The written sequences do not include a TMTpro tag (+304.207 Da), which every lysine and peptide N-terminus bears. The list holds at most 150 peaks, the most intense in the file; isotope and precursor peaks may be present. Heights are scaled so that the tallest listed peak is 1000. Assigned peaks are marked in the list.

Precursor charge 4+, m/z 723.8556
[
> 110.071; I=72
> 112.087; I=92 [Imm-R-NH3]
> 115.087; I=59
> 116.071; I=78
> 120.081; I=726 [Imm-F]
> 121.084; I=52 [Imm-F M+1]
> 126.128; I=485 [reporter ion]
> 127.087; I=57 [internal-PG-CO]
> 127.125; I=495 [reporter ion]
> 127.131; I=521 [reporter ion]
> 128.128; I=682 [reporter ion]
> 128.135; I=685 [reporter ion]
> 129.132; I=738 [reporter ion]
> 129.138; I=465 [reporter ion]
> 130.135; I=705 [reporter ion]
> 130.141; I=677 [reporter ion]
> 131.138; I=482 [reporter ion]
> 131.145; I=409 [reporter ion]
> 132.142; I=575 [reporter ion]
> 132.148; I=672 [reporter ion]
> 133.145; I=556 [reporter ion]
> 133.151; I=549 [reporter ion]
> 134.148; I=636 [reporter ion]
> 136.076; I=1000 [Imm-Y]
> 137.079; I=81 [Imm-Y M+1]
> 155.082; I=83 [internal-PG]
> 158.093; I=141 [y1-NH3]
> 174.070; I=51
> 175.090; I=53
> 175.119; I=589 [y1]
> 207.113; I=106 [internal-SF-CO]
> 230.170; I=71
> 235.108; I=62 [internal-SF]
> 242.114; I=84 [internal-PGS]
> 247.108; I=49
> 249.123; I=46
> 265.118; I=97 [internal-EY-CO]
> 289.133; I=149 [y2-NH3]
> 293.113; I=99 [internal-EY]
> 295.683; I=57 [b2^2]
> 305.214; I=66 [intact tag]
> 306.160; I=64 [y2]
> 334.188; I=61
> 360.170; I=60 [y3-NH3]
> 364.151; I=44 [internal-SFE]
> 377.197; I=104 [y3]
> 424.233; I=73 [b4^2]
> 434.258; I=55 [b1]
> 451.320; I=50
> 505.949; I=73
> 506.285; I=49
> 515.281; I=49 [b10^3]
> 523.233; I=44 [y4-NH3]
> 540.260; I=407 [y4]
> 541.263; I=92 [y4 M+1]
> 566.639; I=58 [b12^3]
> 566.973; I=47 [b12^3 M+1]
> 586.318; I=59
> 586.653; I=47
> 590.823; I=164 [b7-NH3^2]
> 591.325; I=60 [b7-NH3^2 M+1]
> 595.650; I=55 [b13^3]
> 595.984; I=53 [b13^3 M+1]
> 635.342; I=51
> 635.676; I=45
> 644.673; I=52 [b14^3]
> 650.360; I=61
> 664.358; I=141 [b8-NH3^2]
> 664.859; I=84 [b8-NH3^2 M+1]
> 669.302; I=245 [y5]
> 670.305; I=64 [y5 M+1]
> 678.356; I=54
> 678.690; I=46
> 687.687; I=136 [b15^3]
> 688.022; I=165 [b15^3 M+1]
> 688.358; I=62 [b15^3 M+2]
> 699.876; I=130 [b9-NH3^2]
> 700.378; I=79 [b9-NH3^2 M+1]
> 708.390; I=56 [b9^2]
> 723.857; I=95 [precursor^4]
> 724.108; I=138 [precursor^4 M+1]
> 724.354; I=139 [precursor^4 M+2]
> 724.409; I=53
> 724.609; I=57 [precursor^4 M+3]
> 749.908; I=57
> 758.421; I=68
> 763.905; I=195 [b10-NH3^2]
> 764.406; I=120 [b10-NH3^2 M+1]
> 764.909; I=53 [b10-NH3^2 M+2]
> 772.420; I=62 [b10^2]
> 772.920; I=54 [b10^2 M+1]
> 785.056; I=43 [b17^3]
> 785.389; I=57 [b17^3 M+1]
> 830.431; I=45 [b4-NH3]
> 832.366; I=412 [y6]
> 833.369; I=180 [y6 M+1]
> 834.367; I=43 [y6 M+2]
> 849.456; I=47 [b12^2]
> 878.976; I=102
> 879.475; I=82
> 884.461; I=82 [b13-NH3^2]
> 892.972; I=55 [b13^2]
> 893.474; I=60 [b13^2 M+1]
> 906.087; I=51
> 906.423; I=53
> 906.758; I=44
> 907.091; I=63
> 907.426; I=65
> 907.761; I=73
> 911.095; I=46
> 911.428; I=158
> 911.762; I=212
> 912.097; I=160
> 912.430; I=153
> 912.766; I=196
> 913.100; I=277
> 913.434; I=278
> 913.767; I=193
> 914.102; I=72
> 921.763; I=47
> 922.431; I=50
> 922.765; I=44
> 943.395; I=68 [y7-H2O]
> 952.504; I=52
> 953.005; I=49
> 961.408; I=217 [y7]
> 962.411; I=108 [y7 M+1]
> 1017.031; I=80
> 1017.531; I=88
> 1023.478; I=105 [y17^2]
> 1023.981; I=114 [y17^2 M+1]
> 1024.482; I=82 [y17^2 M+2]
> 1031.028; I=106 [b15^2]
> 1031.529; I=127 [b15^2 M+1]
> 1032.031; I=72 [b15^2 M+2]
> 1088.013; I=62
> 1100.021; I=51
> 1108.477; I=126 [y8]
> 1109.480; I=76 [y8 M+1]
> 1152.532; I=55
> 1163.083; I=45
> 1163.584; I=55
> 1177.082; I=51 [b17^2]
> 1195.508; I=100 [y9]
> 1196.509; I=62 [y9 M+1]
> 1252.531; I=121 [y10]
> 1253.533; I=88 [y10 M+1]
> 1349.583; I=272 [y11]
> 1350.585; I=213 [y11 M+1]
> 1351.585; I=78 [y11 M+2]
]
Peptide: EREQPPRFAQPGSFEYEYAMR
Certainty: very strong
Other contenders: n/a
PTMs: only the fixed ones
Elemental formula: C123[13C]7H191N33[15N]2O38S
Calculated mass: 2891.3986 Da
Mass error: -1.8 ppm
Intensity explained: 82%
Bond coverage: 15 of 20
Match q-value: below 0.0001
Protein: Non-POU domain-containing octamer-binding protein (NONO, Q15233)

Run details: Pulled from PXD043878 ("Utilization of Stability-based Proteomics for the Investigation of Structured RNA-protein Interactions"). Derived from Homo sapiens. The proteins underwent trypsin digestion. Fragmentation by HCD; spectra measured on Orbitrap Exploris 480.